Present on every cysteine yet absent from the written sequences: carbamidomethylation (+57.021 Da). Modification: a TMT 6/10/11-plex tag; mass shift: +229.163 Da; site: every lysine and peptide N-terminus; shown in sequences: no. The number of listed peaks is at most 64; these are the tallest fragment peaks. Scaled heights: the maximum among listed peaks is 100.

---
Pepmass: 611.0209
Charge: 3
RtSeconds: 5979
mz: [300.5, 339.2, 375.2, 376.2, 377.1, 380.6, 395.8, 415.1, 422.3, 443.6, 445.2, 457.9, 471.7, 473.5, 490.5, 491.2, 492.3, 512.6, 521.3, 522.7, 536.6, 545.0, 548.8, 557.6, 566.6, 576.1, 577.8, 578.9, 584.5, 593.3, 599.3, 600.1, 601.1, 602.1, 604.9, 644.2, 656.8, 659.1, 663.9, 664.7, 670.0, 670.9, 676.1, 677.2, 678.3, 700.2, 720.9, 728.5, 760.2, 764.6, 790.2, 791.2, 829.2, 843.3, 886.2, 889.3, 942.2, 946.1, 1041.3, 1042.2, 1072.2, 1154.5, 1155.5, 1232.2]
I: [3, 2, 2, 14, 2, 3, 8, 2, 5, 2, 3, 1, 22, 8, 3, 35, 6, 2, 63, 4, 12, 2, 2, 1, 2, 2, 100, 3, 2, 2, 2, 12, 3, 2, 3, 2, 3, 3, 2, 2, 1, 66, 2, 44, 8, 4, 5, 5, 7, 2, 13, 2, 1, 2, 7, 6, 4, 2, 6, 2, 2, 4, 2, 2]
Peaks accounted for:
- y1, 376.2
- y2, 491.2
- y3, 677.2
- y4, 790.2
- y4(2+), 395.8
- y5, 889.3
- y5(2+), 445.2
- b6, 843.3
- b6(2+), 422.3
- b7, 942.2
- b7(2+), 471.7
- b8, 1041.3
- b8(2+), 521.3
- b9, 1154.5
- b9(2+), 577.8
- b10(2+), 670.9
- b11(2+), 728.5
- y3-18, 659.1
- y1 M+1, 377.1
- y2 M+1, 492.3
- y3 M+1, 678.3
- y4 M+1, 791.2
- b8 M+1, 1042.2
- b9 M+1, 1155.5
Interpretation: SNAVNQVVLWDK
Chance of being right: 99%
Modified residues: only the fixed ones; Backbone bonds with an ion: 6 of 11; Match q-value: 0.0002; Protein match: Adipocyte-related X-chromosome expressed sequence 1 (Arxes1, C0HK79); Position in protein: 97-108; Species: Mus musculus; Neutral mass: 1830.041 Da

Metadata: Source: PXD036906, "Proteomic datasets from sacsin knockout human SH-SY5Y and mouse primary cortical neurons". Taxon: Mus musculus. enzyme=trypsin. Method used for fragmentation: CID. The fragment scans are low resolution (about ±0.5 m/z).